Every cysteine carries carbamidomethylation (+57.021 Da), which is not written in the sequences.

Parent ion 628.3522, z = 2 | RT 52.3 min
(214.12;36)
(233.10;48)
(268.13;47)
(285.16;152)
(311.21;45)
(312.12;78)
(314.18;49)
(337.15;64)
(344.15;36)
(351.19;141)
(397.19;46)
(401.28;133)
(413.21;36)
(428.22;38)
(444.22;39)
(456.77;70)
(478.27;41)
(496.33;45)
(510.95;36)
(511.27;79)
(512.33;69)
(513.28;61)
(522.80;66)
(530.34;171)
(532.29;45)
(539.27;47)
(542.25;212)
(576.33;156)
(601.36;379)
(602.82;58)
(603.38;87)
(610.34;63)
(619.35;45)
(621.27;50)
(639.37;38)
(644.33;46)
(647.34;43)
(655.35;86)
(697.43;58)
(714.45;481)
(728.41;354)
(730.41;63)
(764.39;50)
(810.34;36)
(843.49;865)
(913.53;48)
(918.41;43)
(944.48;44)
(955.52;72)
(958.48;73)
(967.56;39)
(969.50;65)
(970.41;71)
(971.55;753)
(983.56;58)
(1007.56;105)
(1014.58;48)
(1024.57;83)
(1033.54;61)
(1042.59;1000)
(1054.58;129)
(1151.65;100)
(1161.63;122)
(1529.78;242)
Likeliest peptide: NVAQEIAELIR
Posterior probability: 0.99
Lower-ranked matches: none found
PTMs: none
Monoisotopic mass: 1254.6932 Da
Precursor error: -2.7 ppm
Explained intensity: 57%
Backbone bonds with an ion: 7 of 10
Taxon: Flavobacterium johnsoniae
Residues whose order the peaks leave open: N1-V2, L9-R11
Matched peaks:
- y3+, 401.28
- y4+, 530.34
- y5+, 601.36
- y6+, 714.45
- y7+, 843.49
- y8+, 971.55
- y9+, 1042.59
- b2+, 214.12
- b3+, 285.16
- b4+, 413.21
- b5+, 542.25
- b6+, 655.35
- y6-NH3+, 697.43
- y9-H2O+, 1024.57
- y9-NH3++, 513.28
- b3-NH3+, 268.13
- p-H2O++, 619.35
Likely co-fragmented peptide: RLDFPVLAAPAVTFGDITEVPKR, 4+, precursor 628.85. Ions: b4+ 532.29, b6+ 728.41, b9+ 983.56, b11+ 1151.65, y10+ 1161.63

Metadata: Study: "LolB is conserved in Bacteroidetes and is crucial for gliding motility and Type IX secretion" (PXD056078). Biological source: Flavobacterium johnsoniae. The enzyme used for digestion was trypsin. Acquisition instrument: timsTOF Pro.